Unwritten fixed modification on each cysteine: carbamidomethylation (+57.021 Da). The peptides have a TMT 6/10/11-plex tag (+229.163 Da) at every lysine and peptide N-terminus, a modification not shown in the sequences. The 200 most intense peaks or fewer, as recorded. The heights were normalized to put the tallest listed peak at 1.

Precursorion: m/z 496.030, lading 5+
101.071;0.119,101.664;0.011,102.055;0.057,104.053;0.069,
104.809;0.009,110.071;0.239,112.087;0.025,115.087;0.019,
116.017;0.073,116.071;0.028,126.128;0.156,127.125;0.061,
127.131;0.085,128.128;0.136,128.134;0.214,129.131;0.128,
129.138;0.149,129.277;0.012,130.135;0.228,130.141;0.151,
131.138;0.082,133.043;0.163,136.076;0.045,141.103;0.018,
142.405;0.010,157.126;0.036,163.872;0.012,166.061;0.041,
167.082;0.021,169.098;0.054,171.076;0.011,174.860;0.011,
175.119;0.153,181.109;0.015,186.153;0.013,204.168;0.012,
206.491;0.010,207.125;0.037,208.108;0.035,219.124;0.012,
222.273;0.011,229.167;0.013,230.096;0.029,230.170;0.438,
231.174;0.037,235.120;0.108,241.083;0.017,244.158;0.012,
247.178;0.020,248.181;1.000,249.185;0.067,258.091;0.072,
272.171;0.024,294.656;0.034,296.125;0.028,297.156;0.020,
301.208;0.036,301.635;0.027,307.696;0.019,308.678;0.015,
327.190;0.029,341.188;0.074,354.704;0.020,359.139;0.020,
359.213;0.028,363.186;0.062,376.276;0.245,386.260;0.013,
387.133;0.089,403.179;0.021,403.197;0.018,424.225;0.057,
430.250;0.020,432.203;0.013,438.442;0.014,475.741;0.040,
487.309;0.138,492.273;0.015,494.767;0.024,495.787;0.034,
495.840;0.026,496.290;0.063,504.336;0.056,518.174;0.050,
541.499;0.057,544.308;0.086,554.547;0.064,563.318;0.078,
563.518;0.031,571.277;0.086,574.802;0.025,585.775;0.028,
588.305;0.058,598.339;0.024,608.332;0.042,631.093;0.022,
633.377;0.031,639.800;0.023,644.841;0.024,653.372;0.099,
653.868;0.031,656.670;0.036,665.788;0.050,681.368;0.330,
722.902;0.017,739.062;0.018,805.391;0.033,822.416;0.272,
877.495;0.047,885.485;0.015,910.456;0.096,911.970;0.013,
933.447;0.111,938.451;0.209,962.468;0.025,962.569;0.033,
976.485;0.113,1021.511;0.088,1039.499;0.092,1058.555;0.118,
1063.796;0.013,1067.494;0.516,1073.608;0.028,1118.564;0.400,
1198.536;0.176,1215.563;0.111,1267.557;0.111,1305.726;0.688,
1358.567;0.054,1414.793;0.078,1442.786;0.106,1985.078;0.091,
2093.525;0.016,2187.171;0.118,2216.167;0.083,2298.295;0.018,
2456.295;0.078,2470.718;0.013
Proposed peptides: {"AWGHPCEMCPAQPHPCRR": 0.99}
PTMs: only the fixed ones | Molecular formula: C101[13C]4H159N34[15N]O27S4 | Share of listed intensity explained: 52% | Cleavages seen: 13 of 17 | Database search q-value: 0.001 | Residues whose order the peaks leave open: W2-G3, P5-C6, P15-R17
Fragment matches:
175.119: y1 +R
588.305: y4 +PCR
294.656: y4++
363.186: y5++ +H
822.416: y6 +P
475.741: y7++ +Q
1021.511: y8 +A
1118.564: y9 +P
639.800: y10++ +C
301.208: b1 +A
544.308: b3 +WG
681.368: b4 +H
341.188: b4++
938.451: b6 +PC
1067.494: b7 +E
1198.536: b8 +M
1358.567: b9 +C
571.277: y4-NH3
805.391: y6-NH3
403.197: y6-NH3++
933.447: y7-NH3
653.372: a4
910.456: a6
1039.499: a7
297.156: internal PAQ
387.133: internal PCE
518.174: internal PCEM
101.071: Imm-Q
102.055: Imm-E
104.053: Imm-M
110.071: Imm-H
112.087: Imm-R-NH3
133.043: Imm-C(cam)
230.170: intact tag
126.128: tag reporter
127.125: tag reporter
127.131: tag reporter
128.128: tag reporter
128.134: tag reporter
129.131: tag reporter
129.138: tag reporter
130.135: tag reporter
130.141: tag reporter
131.138: tag reporter
231.174: intact tag isotope

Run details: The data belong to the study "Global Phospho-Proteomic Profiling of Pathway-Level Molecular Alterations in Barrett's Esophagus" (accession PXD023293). The sample originates from Homo sapiens. The sample: material: esophageal biopsy; multiplexed: Barrett's esophagus, paired adjacent normal and non-Barrett's control biopsies. The protease used was trypsin. Spectra from Q Exactive HF-X. Peaks come from MaxQuant's processed lists, in which most multiply charged fragments are given as 1+.